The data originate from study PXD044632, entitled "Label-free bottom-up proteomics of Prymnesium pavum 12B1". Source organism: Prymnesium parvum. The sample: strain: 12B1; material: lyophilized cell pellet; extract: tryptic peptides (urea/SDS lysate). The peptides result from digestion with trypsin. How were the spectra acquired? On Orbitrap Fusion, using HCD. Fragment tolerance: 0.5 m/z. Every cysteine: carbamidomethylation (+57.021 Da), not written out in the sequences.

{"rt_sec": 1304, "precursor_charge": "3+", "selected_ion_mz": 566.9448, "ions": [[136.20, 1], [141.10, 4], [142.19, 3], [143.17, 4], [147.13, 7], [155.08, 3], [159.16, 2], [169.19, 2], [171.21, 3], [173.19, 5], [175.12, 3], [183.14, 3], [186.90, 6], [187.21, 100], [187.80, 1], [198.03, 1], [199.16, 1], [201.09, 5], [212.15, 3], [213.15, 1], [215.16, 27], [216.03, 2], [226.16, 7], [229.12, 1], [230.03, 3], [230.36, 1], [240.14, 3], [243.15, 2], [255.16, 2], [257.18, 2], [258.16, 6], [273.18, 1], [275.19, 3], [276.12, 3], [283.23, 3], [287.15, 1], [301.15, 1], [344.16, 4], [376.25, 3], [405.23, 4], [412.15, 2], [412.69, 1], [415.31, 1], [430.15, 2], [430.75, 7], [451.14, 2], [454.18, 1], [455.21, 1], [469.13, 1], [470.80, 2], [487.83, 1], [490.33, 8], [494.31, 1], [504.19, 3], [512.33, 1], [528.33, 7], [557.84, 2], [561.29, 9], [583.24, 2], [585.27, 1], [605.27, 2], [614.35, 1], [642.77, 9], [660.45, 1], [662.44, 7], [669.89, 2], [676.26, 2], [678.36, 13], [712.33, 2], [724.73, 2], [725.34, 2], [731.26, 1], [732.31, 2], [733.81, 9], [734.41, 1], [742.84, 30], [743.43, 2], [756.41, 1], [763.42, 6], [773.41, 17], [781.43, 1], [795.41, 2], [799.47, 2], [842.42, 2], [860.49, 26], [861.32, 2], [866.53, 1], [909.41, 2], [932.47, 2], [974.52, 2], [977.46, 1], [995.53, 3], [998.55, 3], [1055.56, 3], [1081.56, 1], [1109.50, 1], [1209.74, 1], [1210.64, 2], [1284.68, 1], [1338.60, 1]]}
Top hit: TLEAGGDGPKPADNTQK, probability 99%
Precursor mass error: -5.6 ppm
Backbone bonds with an ion: 10 of 16
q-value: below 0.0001
Organism: Prymnesium parvum
Annotation: y1 = 147.13, y2 = 275.19, y3 = 376.25, y4 = 490.33, y7 = 773.41, y9 = 998.55, y10 = 1055.56, y10++ = 528.33, y13++ = 642.77, y14++ = 678.36, y15++ = 742.84, b2 = 215.16, b3 = 344.16, b14++ = 662.44, y2-H2O = 257.18, y2-NH3 = 258.16, y15-H2O++ = 733.81, a2 = 187.21, parent-H2O+++ = 561.29